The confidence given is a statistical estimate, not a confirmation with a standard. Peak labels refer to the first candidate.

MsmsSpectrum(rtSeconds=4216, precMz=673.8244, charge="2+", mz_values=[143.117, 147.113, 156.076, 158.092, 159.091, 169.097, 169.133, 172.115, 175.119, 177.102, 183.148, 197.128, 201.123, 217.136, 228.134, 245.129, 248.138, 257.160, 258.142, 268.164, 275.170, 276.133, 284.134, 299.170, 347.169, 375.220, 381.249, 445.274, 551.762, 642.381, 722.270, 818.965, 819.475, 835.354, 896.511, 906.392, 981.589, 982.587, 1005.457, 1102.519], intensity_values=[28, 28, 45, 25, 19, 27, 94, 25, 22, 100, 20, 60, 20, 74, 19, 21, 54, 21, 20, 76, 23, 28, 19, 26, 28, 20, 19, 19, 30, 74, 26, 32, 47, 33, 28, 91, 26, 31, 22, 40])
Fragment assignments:
156.076  y1
217.136  a2
245.129  b2
268.164  int. PVA
284.134  y3
381.249  int. LPVA
551.762  y10++
722.270  y6
835.354  y7
906.392  y8
1005.457  y9
1102.519  y10
Sequence: MLPVALC(+57.02)FMGAH
Certainty: secure, 99%
Chemical formula: C60H95N15O14S3
Error: -0.2 ppm
Share of listed intensity explained: 34%
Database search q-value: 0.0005
From protein: Phosphoenolpyruvate/phosphate translocator (Tpt1, Q84XB7)
Position in protein: 151-162
Organism: Phaeodactylum tricornutum
Stretches of unproven order: M1-L2, C7-M9, G10-A11

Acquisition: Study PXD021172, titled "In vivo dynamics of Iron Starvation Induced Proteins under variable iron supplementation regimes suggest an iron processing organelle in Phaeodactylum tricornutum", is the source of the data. organism=Phaeodactylum tricornutum. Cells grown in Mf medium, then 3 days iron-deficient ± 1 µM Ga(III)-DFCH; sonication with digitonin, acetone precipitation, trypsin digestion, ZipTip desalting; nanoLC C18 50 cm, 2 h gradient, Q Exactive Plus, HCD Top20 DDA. Experimental condition: material: cells. Digest: trypsin. MS instrument: Q Exactive Plus.